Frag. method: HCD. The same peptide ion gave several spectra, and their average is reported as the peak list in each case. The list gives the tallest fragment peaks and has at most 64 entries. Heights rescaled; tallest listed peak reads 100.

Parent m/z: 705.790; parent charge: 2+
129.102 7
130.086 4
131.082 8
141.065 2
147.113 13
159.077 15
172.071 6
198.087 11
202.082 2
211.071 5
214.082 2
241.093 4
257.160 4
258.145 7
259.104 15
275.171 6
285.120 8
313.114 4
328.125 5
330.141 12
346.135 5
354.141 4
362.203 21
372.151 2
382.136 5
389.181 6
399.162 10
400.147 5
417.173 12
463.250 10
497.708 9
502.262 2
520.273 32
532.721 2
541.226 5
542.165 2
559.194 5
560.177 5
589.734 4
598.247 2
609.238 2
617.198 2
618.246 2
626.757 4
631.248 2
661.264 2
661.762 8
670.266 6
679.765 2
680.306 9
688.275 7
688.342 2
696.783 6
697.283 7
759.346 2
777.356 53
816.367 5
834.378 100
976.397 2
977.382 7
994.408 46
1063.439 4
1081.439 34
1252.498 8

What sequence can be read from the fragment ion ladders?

Neutral precursor mass: 1409.565 Da, from m/z 705.790 at charge 2+.

y series, reading in from the C-terminus, initial value water plus a proton (19.018):
y1 147.113: +128.095 = K
y2 275.171: +128.058 = Q
y3 362.203: +87.032 = S
y4 463.250: +101.047 = T
y5 520.273: +57.023 = G
y? 680.306: +160.033 = a gap, perhaps C + G
y? 777.356: +97.050 = P
y? 834.378: +57.022 = G
y? 994.408: +160.030 = a gap, perhaps C + G
y? 1081.439: +87.031 = S
y? 1252.498: +171.059 = a gap, perhaps G + N
Taking the last y ion from MH+ leaves 158.07 = a gap, perhaps A + S, or G + T

b series, N-terminal residue first, counted from a proton (1.007):
b2 159.077: +158.070 = a gap, perhaps A + S, or G + T
b4 330.141: +171.064 = a gap, perhaps G + N
b5 417.173: +87.032 = S

These steps get as far as <gap 158.070><gap 171.064>S<gap 160.030>GP<gap 160.033>GTSQK, leaving the gaps open.

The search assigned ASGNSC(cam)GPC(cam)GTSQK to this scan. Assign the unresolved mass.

- AS: calculated 158.069, observed 158.070
- GN: calculated 171.064, observed 171.064
- C(cam): calculated 160.031, observed 160.030
- C(cam): calculated 160.031, observed 160.033
Total: 1409.566 Da calculated, 1409.565 Da from the precursor.

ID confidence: confident
Ions assigned: 834.378 (y_8), 777.356 (y_7), 994.408 (y_9), 1081.439 (y_10), 520.273 (y_5), 362.203 (y_3), 259.104 (internal SGN), 159.077 (b_2), 147.113 (y_1), 330.141 (b_4), 417.173 (b_5), 198.087 (b_3-H2O), 463.250 (y_4), 399.162 (b_5-H2O), 497.708 (y_9 2+), 680.306 (y_6), 661.762 (y_13-NH3 2+), 131.082 (a_2), 1252.498 (y_12), 258.145 (y_2-NH3), 129.102 (y_1-H2O), 697.283 (prec-NH3 2+), 977.382 (y_9-NH3), 670.266 (y_13 2+), 275.171 (y_2), 172.071 (internal GN), 696.783 (prec-H2O 2+), 389.181 (y_7 2+), 346.135 (internal SGNS), 560.177 (b_6-NH3), 400.147 (b_5-NH3), 559.194 (b_6-H2O), 541.226 (y_10 2+), 816.367 (y_8-H2O), 257.160 (y_2-H2O), 589.734 (y_11-NH3 2+), 241.093 (internal SGN-H2O), 130.086 (y_1-NH3), 626.757 (y_12 2+), 1063.439 (y_10-H2O), 313.114 (b_4-NH3), 141.065 (b_2-H2O), 759.346 (y_7-H2O), 661.264 (y_13-H2O 2+), 618.246 (y_12-NH3 2+), 976.397 (y_9-H2O), 202.082 (internal NS), 598.247 (y_11 2+), 502.262 (y_5-H2O), 617.198 (b_7-NH3), 631.248 (internal PC(cam)GTSQ)